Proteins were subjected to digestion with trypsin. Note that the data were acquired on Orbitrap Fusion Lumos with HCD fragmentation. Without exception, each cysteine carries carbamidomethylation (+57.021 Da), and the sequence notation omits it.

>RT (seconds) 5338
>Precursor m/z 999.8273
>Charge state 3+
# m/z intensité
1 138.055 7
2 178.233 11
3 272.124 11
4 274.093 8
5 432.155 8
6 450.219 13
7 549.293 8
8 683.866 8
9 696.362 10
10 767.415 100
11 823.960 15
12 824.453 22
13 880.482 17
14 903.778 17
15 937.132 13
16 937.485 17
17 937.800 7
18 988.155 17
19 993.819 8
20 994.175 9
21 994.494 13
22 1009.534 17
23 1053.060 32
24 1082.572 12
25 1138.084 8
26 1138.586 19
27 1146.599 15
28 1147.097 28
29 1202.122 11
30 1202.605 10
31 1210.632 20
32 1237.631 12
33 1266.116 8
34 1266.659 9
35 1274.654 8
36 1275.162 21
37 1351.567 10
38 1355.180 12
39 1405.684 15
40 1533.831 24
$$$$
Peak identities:
272.12,b3-H2O
432.16,b4-H2O
450.22,y4
549.29,y5
696.36,y6
767.42,y14++
823.96,y15++
880.48,y8
937.13,y24+++
993.82,parent-H2O+++
1009.53,y9
1082.57,y19++
1138.08,y20-NH3++
1138.59,y20-NH3++ iso1
1146.60,y20++
1147.10,y20++ iso1
1202.12,y21-NH3++
1210.63,y21++
1237.63,y11
1266.12,b22-NH3++
1274.65,y22++
1275.16,y22++ iso1
1351.57,b11
1533.83,y14
Best hit: STTCQQQM[+15.9949]QELLPAKDIEALFVSESK
Assignment confidence: 90%
PTMs: oxidation on M8 | Theoretical neutral mass: 2996.4471 Da | Precursor error: +4.3 ppm | Observed mass: 2996.460 Da | Residues the ladder does not order: S1-T2, T3-C4, M8-L11, P13-K15, D16-I17, A19-L20, S23-K26